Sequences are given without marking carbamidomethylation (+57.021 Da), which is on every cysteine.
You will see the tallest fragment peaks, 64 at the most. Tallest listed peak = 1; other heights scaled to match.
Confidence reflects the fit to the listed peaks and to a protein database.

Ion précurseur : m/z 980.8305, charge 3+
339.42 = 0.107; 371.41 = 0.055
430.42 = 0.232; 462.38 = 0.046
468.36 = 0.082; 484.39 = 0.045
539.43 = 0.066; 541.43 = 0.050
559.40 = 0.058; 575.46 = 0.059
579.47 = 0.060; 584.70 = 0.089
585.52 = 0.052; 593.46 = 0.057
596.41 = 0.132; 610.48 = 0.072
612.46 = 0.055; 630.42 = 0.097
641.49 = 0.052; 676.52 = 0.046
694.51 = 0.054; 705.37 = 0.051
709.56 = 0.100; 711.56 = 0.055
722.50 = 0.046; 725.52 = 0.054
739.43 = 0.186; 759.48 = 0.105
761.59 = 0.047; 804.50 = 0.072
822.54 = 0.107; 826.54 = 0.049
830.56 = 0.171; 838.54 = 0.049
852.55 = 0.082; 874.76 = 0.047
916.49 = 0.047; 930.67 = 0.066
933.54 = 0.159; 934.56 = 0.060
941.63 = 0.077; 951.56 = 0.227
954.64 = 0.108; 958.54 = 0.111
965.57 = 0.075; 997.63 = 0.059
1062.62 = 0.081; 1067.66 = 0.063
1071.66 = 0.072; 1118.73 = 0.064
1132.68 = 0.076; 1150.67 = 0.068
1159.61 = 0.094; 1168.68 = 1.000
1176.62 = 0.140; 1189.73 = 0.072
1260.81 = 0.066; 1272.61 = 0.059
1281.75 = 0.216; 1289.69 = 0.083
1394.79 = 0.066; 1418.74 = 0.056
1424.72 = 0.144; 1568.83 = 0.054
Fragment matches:
y4 430.42
b4 462.38
y5-H2O 541.43
y5 559.40
b5-H2O 575.46
b5 593.46
y6-H2O 612.46
y6 630.42
y12^2 641.49
b6 694.51
y7 759.48
b7-H2O 804.50
b7 822.54
y15^2 826.54
y8 or b14^2 830.56
b8-H2O 933.54
b8 951.56
y9 958.54
y10 1071.66
y11-H2O 1150.67
b10-NH3 1159.61
y11 1168.68
b10 1176.62
b11-NH3 1272.61
y12 1281.75
b11 1289.69
y13 1394.79
b12 1418.74
Call: FVNTMTQEPQIEQLLPLQAEAEPEGK
Match probability: 0.99
Alternative assignments: none found
PTMs: none; Calculated monoisotopic mass: 2939.4586 Da; Mass error: +3.7 ppm; Intensity explained: 58%; Bonds covered: 17 of 25; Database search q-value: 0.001; Observed mass: 2939.470 Da; Stretches of unproven order: F1-T4, P9-Q10, Q18-A19, P23-K26

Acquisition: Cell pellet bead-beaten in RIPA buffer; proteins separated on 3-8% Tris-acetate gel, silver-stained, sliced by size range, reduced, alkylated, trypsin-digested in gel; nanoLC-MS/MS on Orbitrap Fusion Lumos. Conditions of this sample: run type: fraction series; organism: Candidatus Nanohaloarchaeum antarcticus with Halorubrum lacusprofundi (enrichment co-culture); material: cells (whole cell protein extract); extract: SDS-PAGE gel slice, in-gel trypsin digest; fraction: gel slice below 52 kDa. Proteins were subjected to digestion with trypsin. The peptides were measured on Orbitrap Fusion Lumos. Fragment m/z values are accurate only to about 0.5.